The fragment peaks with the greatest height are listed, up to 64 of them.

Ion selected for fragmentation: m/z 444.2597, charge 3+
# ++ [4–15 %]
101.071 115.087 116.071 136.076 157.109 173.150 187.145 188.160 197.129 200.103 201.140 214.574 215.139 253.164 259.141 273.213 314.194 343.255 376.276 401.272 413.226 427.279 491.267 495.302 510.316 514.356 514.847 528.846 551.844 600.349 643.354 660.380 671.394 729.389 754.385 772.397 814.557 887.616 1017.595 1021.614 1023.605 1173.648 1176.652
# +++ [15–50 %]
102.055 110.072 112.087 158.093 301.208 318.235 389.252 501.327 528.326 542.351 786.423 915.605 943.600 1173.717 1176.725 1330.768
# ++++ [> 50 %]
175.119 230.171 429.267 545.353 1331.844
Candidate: [TMT6plex]-AQIEDTLRR (firm)
PTMs: a TMT 6/10/11-plex tag on the N-terminus; Formula: C53[13C]4H100N17[15N]O18; Mass error: +0.4 ppm; Explained intensity: 59%; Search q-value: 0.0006; From protein: Coiled-coil domain-containing protein 124 (CCDC124, Q96CT7); Neutral mass: 1329.757 Da; Stretches of unproven order: T6-R8
Fragment assignments:
| m/z | ion |
|---|---|
| 101.07 | imm Q |
| 102.06 | imm E |
| 112.09 | imm R-NH3 |
| 157.11 | y_1-H2O |
| 158.09 | y_1-NH3 |
| 175.12 | y_1 |
| 187.15 | int TL-CO |
| 197.13 | int TL-H2O |
| 215.14 | int TL |
| 230.17 | intact tag |
| 273.21 | a_1 |
| 301.21 | b_1 |
| 314.19 | y_2-NH3 |
| 401.27 | a_2 |
| 427.28 | y_3-NH3 |
| 429.27 | b_2 |
| 514.36 | a_3 |
| 528.33 | y_4-NH3 |
| 542.35 | b_3 |
| 545.35 | y_4 |
| 643.35 | y_5-NH3 |
| 660.38 | y_5 |
| 671.39 | b_4 |
| 772.40 | y_6-NH3 |
| 786.42 | b_5 |
| 1330.77 | p |

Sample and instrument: Sample origin: Homo sapiens. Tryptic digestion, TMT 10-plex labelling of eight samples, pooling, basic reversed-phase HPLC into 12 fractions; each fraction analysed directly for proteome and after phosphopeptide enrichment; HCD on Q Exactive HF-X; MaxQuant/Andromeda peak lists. Proteolysis: trypsin. MS instrument: Q Exactive HF-X. Charge deconvolution was applied to those fragments whose charge was readable.